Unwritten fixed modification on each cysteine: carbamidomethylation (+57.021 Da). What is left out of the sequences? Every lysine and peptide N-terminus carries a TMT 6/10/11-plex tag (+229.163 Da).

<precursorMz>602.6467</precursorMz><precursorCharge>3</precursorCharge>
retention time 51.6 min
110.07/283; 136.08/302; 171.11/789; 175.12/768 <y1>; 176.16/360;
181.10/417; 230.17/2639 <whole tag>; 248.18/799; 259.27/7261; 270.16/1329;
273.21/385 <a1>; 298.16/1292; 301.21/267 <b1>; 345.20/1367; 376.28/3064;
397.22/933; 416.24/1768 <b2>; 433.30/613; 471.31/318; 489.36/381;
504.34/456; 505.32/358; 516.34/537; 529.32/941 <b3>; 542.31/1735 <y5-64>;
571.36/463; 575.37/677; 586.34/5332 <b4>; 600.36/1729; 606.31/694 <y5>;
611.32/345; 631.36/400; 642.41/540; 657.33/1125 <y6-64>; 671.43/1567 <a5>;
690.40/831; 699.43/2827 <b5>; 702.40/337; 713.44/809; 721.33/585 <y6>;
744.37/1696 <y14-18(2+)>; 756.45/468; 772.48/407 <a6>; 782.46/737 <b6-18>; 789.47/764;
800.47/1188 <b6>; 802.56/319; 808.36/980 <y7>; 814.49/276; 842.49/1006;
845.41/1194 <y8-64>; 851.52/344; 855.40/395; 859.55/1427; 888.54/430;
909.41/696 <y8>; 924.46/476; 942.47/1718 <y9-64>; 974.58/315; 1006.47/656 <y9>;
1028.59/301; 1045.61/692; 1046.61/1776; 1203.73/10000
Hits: {"ADLGLTPTSDGNM(+15.99)IR": "99%"}
Chemical formula: C72[13C]4H129N20[15N]O27S
Theoretical neutral mass: 1804.9192 Da
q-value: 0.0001
Organism: Bacillus subtilis
Observed mass: 1804.918 Da
Order not shown by the fragments: G11-I14

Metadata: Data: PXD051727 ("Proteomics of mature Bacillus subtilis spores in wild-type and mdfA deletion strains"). In terms of species, the sample is from Bacillus subtilis PY79. Experimental condition: strain: PY79; material: mature spores; extract: high pH reversed-phase peptide fraction; fraction: 3. Enzymatic digestion was performed using trypsin. Mass spectrometer: Orbitrap Fusion.